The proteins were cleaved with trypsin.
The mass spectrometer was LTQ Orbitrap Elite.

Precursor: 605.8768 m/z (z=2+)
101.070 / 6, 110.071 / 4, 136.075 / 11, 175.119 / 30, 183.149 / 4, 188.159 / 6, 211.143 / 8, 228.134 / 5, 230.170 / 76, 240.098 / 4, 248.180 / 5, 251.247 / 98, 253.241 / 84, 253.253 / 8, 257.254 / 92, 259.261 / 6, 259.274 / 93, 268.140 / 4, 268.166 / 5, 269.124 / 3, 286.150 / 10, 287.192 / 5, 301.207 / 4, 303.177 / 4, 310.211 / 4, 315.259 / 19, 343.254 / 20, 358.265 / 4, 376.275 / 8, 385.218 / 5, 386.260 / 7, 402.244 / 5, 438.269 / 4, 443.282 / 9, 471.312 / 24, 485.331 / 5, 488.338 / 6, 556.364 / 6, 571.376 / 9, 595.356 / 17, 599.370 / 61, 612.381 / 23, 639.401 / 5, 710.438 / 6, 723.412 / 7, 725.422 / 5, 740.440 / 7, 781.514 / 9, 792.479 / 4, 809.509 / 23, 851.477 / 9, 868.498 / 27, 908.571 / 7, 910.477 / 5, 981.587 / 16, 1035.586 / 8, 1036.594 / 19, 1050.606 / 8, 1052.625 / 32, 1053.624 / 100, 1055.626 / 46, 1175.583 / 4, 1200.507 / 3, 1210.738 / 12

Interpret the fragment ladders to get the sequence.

The neutral mass is 1209.739 Da for the 2+ precursor at m/z 605.8768.

y series from the C-terminal end, starting value H2O + H+ (19.018):
y1 175.119: +156.101 = R
y2 303.177: +128.058 = Q
y3 402.244: +99.067 = V
y5 612.381: +210.137 = a gap that could be L/I + P
y6 740.440: +128.059 = Q
y7 868.498: +128.058 = Q
Taking the last y ion from MH+ leaves 342.25 = L/I with the terminal +229.16

The b series is read from the N-terminus and starts from a proton (1.007):
b1 343.254: +342.247 = L/I with the terminal +229.16
b2 471.312: +128.058 = Q
b3 599.370: +128.058 = Q
b5 809.509: +210.139 = a gap that could be L/I + P
b6 908.571: +99.062 = V
From the last b ion up to MH+ less water: 284.16 = a gap that could be Q + R

Together the steps give [TMT6plex]-LQQ<gap 210.139>VQR, with each open stretch written as its mass. L = Leu or Ile.

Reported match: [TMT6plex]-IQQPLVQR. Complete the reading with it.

PL weighs 210.137, for the gap of 210.139.
Total: 1209.740 Da calculated, 1209.739 Da from the precursor.

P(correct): 0.99
Explained peaks: 175.119 y1, 303.177 y2, 402.244 y3, 612.381 y5, 740.440 y6, 868.498 y7, 343.254 b1, 471.312 b2, 599.370 b3, 809.509 b5, 908.571 b6, 286.150 y2-NH3, 385.218 y3-NH3, 595.356 y5-NH3, 723.412 y6-NH3, 851.477 y7-NH3, 792.479 b5-NH3, 315.259 a1, 571.376 a3, 781.514 a5, 1210.738 p, 310.211 internal-PLV, 438.269 internal-QPLV, 101.070 immonium Q, 230.170 whole tag